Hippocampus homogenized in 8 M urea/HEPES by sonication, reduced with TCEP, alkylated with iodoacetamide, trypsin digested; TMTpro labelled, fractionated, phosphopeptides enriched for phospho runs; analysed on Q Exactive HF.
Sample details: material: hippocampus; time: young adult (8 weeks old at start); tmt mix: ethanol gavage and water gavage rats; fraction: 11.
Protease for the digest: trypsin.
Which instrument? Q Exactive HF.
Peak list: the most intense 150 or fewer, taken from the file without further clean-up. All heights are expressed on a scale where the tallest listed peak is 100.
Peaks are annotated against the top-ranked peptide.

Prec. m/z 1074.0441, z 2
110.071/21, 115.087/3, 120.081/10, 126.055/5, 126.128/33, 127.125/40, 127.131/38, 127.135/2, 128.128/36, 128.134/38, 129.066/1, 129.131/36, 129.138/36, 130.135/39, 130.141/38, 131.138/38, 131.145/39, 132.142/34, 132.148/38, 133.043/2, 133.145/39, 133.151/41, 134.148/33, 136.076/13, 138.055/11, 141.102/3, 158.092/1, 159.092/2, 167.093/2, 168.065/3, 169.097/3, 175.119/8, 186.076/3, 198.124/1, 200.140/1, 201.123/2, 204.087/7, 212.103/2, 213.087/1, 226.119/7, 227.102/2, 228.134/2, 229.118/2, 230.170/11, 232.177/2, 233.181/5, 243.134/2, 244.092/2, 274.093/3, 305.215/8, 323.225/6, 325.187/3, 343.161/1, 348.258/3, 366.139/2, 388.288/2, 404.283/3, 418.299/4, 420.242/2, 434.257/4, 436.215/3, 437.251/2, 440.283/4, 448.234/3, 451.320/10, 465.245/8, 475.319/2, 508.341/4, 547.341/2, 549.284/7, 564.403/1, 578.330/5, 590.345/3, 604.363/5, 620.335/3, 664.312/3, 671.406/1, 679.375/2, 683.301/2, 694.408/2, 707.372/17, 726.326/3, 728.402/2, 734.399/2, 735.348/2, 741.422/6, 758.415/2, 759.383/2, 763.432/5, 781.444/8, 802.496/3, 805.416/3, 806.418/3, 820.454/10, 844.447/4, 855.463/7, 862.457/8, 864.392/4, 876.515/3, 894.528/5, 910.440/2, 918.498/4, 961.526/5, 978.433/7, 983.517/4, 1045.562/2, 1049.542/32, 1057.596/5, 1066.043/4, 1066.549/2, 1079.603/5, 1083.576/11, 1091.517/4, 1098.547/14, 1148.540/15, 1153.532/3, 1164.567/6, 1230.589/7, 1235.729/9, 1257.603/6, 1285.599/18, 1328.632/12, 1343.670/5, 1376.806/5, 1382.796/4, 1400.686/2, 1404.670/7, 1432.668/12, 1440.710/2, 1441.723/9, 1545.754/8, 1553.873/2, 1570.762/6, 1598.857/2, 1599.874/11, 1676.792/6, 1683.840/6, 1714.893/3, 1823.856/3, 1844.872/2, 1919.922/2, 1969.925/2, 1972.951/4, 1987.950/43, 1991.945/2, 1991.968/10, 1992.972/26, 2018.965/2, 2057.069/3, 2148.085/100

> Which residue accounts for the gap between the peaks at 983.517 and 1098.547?
A difference of 115.030 is observed; it matches aspartate (D), residue mass 115.027.

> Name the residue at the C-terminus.
R (arginine).

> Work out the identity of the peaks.
175.119 [y1 +R] | 436.215 [y4 +SSS] | 620.335 [y6 +AI] | 805.416 [y8 +GQ] | 918.498 [y9 +I] | 1049.542 [y10 +M] | 1164.567 [y11 +D] | 1440.710 [y13 +IY] | 465.245 [b1 +[+304.2071]-C[+57.0215]] | 578.330 [b2 +L] | 707.372 [b3 +E] | 820.454 [b4 +I] | 983.517 [b5 +Y] | 1098.547 [b6 +D] | 1972.951 [b15] | 158.092 [y1-NH3] | 437.251 [a1] | 679.375 [a3] | 133.043 [imm C(cam)] | 136.076 [imm Y] | 305.215 [whole tag] | 126.128 [tag reporter] | 127.125 [tag reporter] | 127.131 [tag reporter] | 127.135 [tag reporter] | 128.128 [tag reporter] | 128.134 [tag reporter] | 129.131 [tag reporter] | 129.138 [tag reporter] | 130.135 [tag reporter] | 130.141 [tag reporter] | 131.138 [tag reporter] | 131.145 [tag reporter] | 132.142 [tag reporter] | 132.148 [tag reporter] | 133.145 [tag reporter] | 133.151 [tag reporter] | 134.148 [tag reporter]

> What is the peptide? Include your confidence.
[+304.2071]-C[+57.0215]LEIYDMIGQAISSSR
Reliability: 99%
Competing matches: none

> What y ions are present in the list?
y1, y4, y6, y8, y9, y10, y11 and y13.

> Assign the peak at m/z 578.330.
The identity of the m/z 578.330 peak is b2: the first 2 residues (CL), charge 1+.